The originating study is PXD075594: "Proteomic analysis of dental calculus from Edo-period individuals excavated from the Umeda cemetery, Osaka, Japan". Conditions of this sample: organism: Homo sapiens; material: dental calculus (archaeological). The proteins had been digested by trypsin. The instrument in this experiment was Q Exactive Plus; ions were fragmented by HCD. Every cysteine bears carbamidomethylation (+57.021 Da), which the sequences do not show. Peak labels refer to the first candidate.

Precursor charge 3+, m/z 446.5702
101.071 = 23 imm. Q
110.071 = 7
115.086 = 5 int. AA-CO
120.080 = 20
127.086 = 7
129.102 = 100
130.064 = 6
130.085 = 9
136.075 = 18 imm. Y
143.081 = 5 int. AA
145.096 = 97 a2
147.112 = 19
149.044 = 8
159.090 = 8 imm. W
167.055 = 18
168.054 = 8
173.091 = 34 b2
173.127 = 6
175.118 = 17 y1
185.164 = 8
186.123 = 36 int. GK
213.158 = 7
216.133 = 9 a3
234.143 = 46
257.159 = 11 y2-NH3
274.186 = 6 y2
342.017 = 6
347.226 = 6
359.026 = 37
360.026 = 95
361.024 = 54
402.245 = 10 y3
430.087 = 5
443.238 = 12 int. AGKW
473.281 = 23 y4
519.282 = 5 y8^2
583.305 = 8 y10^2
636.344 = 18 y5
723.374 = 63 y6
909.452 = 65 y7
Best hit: TAAGKWSYAQVR
Reliability: 0.99
Other candidates: nothing close
Mods: none | Molecular formula: C60H92N18O17 | Calculated monoisotopic mass: 1336.6888 Da | Backbone bonds with an ion: 9 of 11 | Neutral mass: 1336.689 Da